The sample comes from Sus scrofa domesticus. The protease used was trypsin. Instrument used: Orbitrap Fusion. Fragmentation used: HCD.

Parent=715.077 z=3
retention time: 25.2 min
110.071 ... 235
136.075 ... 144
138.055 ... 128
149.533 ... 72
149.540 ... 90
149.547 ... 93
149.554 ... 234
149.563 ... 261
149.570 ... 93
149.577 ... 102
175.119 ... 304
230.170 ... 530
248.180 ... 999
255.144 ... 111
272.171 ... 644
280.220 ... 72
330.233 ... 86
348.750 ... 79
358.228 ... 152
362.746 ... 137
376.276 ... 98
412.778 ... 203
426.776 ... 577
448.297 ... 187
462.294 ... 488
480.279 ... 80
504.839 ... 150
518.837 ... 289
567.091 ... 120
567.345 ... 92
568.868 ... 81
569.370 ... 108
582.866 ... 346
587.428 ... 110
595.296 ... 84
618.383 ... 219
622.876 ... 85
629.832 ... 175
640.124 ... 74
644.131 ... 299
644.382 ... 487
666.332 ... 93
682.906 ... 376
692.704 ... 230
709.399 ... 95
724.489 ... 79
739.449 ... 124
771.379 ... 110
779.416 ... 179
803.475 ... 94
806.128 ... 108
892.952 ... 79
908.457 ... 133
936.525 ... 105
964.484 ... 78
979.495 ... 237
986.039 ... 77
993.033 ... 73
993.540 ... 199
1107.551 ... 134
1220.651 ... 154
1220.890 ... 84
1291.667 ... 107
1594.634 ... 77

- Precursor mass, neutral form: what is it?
  2142.209 Da, which is the difference m/z − 1.00728 multiplied by 3.

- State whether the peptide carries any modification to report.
  Yes. The peptide carries the following: a TMT 6/10/11-plex tag on the N-terminus and a TMT 6/10/11-plex tag on K1.

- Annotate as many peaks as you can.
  {"175.12": "y1+", "272.17": "y2+", "595.30": "y5+", "666.33": "y6+", "779.42": "y7+", "908.46": "y8+", "979.50": "y9+", "1107.55": "y10+", "1291.67": "y12+", "587.43": "b1+", "724.49": "b2+", "362.75": "b2++", "426.78": "b3++", "462.29": "b4++", "518.84": "b5++", "582.87": "b6++", "618.38": "b7++", "682.91": "b8++", "739.45": "b9++", "803.48": "b11++", "936.53": "b13++", "255.14": "y2-NH3+", "709.40": "p-NH3+++", "110.07": "imm H", "230.17": "cleaved tag"}

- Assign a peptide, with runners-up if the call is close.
  1. (+229.16)-K(+229.16)HQALQAEIAGHEPR | 0.99

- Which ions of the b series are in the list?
  b1, b2, b3, b4, b5, b6, b7, b8, b9, b11 and b13.

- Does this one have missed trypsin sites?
  Missed sites: 1, after K1.

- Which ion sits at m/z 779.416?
  At m/z 779.416 the ion is y7+, which denotes the last 7 residues (IAGHEPR), charge 1+.

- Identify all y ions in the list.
  y1, y2, y5, y6, y7, y8, y9, y10 and y12.